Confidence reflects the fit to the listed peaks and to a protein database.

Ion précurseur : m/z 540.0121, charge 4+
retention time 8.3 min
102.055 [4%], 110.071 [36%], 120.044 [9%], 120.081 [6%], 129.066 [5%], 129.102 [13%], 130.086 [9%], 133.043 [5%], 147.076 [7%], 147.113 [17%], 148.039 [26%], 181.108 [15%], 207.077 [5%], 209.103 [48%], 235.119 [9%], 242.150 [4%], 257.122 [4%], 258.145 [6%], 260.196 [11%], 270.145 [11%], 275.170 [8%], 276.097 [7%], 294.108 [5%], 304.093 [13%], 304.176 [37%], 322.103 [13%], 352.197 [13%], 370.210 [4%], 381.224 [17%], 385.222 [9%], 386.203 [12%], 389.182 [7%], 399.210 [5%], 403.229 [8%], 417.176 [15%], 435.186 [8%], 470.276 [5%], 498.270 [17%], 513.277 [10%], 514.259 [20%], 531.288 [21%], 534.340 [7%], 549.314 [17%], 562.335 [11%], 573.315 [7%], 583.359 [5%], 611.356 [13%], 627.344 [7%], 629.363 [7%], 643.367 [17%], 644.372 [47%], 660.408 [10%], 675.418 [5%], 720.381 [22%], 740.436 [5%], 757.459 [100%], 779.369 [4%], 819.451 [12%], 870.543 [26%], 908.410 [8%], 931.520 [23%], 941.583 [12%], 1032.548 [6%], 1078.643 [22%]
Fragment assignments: 102.055 imm. E | 110.071 imm. H | 129.102 y1-H2O | 130.086 y1-NH3 | 133.043 imm. C(cam) | 147.113 y1 | 352.197 b3 | 381.224 y3 | 534.340 a5 | 549.314 y5 | 562.335 b5 | 675.418 b6 | 779.369 y7 | 908.410 y8
Top hit: TLHPLLEDGC(cam)IEDDPAPHK [90%]
PTMs: carbamidomethylation on C10; Molecular formula: C93H145N25O32S; Theoretical neutral mass: 2156.0208 Da; Error: -0.7 ppm; Share of listed intensity explained: 19%; Backbone bonds with an ion: 8 of 18; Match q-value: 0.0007

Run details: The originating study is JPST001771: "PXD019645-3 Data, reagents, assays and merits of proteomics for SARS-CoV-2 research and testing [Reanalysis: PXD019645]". Conditions of this sample: material: cells. Digestion: trypsin. Instrument = Orbitrap Fusion Lumos.